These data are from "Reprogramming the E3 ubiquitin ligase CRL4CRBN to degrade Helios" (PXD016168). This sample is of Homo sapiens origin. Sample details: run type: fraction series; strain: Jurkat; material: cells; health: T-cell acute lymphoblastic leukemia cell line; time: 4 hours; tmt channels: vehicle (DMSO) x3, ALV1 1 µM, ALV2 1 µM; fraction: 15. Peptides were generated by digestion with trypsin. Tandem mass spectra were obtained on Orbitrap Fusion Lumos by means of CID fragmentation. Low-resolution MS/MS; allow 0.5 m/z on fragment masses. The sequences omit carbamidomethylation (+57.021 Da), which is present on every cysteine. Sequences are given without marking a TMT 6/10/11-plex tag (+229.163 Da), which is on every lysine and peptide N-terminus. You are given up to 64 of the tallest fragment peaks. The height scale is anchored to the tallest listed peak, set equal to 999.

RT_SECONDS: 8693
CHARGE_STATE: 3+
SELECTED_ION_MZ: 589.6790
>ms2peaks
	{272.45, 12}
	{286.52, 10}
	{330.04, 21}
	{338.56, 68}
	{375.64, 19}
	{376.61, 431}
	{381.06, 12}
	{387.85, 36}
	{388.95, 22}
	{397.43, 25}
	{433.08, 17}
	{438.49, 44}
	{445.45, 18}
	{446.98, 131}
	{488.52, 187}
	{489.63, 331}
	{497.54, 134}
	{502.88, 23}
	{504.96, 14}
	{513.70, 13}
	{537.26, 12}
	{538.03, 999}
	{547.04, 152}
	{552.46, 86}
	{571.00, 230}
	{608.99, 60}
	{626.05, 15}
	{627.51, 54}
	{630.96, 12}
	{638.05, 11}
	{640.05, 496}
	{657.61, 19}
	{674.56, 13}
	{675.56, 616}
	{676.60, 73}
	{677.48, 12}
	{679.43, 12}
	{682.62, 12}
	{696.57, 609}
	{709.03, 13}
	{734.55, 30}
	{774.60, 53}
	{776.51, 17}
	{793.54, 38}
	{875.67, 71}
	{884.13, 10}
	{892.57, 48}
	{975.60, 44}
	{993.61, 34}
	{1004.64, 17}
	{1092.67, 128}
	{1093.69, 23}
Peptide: SYAQNVTVWIK
How sure: firm, 99%
Formula: C77[13C]8H133N17[15N]2O21
Monoisotopic mass: 1766.0133 Da
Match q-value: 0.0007
Protein: Integrator complex subunit 14 (INTS14, Q96SY0)
Position in protein: 398-408
Observed mass: 1766.015 Da
Annotation: y3^2 at 338.56, y1 at 376.61, y4^2 at 387.85, b5^2 at 397.43, b6^2 at 446.98, y2 at 489.63, b7^2 at 497.54, b8-H2O^2 at 538.03, b8^2 at 547.04, y8^2 at 608.99, b9^2 at 640.05, y3 at 675.56, y3 M+1 at 676.60, b10^2 at 696.57, y4 at 774.60, b5 at 793.54, y5 at 875.67, b6 at 892.57, b7-H2O at 975.60, b7 at 993.61, b8 at 1092.67, b8 M+1 at 1093.69